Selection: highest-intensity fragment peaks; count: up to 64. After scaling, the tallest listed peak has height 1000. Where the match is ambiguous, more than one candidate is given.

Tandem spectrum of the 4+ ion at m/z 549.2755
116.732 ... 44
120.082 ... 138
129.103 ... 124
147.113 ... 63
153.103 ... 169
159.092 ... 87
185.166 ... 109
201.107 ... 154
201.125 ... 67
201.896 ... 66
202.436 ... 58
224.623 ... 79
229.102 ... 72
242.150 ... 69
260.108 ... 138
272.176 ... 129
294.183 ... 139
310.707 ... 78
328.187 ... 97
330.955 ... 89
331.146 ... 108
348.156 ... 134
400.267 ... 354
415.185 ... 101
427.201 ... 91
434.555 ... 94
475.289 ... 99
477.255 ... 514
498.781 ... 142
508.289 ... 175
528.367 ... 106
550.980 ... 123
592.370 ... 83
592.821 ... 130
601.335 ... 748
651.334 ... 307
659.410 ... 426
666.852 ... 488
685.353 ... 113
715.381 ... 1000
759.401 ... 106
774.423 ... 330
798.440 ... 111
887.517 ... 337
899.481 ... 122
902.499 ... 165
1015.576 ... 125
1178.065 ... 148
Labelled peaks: 147.113 is y1, 400.267 is y3, 528.367 is y4, 659.410 is y5, 774.423 is y6, 902.499 is y7, 1015.576 is y8, 508.289 is y8^2+, 601.335 is y9^2+, 666.852 is y10^2+, 715.381 is y11^2+, 477.255 is y11^3+, 260.108 is b2, 331.146 is b3, 129.103 is y1-H2O, 592.821 is y9-NH3^2+, 201.107 is internal-PM-CO, 229.102 is internal-PM, 242.150 is internal-LQ, 348.156 is internal-AFE, 415.185 is internal-PMW, 120.082 is immonium F, 159.092 is immonium W
Best hit: MQAFEASPMWLQDMKPRK (prob. 99%)
Formula: C97H152N26O26S3; Precursor mass error: +8.9 ppm; Source protein: V-set and transmembrane domain-containing protein 2A (VSTM2A, Q8TAG5); Protein positions: 157-174; Protein's organism: Homo sapiens; Order not fixed by the main ion series: M1-Q2, F4-S7, P16-R17

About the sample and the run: The sample originates from Homo sapiens. Peptides were generated by digestion with trypsin. Fragmented by HCD.